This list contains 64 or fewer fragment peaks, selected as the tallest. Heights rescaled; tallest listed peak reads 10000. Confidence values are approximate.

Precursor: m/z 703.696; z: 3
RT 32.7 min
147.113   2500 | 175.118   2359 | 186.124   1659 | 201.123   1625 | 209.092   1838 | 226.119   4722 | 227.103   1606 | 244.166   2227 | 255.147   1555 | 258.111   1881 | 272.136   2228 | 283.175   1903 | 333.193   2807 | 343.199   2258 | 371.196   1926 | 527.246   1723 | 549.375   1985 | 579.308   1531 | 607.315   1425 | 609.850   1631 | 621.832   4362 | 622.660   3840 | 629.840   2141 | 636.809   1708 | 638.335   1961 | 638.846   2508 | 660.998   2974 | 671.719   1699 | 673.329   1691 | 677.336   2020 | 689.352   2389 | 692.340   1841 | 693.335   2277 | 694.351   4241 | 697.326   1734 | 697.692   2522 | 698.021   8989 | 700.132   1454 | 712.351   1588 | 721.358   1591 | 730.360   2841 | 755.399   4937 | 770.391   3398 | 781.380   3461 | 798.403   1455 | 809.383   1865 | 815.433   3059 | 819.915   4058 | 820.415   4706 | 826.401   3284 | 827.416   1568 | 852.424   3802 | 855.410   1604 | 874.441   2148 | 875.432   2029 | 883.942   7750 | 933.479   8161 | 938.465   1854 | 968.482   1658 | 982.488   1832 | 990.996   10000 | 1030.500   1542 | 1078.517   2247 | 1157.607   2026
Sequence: KDVQEFRKPEASSFSTPR - high, 99%
Formula: C92H145N27O30 | Backbone bonds with an ion: 11 of 17 | From protein: Ribosomal L1 domain-containing protein 1 (Rsl1d1, Q8BVY0) | Protein positions: 414-431 | Organism: Mus musculus
Interpreted peaks: 175.118: y1 | 226.119: b2-H2O | 227.103: b2-NH3 | 255.147: y2-NH3 | 258.111: QE internal | 343.199: b3 | 607.315: y5 | 660.998: y17+++ | 677.336: y6-NH3 | 694.351: y6 | 697.692: prec-H2O+++ | 698.021: prec-NH3+++ | 755.399: y13++ | 781.380: y7 | 819.915: y14++ | 820.415: y14++ 13C | 852.424: y8 | 875.432: y15-NH3++ | 883.942: y15++ | 933.479: y16++ | 982.488: y17-NH3++ | 990.996: y17++ | 1078.517: y10

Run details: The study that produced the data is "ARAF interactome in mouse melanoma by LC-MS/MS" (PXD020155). This one is from Mus musculus. The sample: strain: NRAS-mutated mouse melanoma cells; material: cultured melanoma cells; medium: HAM F-12 with 10% fetal bovine serum; extract: anti-ARAF immunoprecipitation, on-bead tryptic digest. Digestion: trypsin. Acquisition: HCD on Q Exactive HF-X.